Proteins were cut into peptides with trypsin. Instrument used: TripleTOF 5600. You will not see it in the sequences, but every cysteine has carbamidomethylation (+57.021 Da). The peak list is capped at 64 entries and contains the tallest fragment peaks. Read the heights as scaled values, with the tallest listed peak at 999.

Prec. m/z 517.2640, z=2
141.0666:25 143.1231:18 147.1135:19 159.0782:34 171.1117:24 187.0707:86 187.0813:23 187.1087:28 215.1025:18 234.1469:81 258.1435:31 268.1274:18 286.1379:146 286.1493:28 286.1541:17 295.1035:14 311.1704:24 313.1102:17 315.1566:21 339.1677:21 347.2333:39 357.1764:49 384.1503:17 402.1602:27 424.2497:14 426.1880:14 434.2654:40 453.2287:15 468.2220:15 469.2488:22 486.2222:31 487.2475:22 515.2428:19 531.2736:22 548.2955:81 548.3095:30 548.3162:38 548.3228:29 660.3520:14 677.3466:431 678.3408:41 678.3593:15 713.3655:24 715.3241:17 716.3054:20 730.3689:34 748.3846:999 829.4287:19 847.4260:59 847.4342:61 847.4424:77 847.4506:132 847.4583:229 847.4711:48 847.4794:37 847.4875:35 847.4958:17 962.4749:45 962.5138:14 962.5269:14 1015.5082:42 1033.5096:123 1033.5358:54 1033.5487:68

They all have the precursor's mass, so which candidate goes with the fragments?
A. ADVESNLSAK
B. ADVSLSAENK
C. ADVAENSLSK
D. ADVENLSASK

Pick C, ADVAENSLSK. Matched b and y ions: 6 for A, 6 for B, 13 for C and 7 for D.

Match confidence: secure
Peak labels:
  147.1135 y1
  234.1469 y2
  347.2333 y3
  434.2654 y4
  548.3095 y5
  677.3466 y6
  748.3846 y7
  847.4506 y8
  962.4749 y9
  187.0707 b2
  286.1379 b3
  357.1764 b4
  486.2222 b5
  531.2736 y5-NH3
  730.3689 y7-H2O
  829.4287 y8-H2O
  268.1274 b3-H2O
  339.1677 b4-H2O
  159.0782 a2
  258.1435 a3
  171.1117 internal-VA
  187.1087 internal-DV-CO
  215.1025 internal-DV
  402.1602 internal-AENS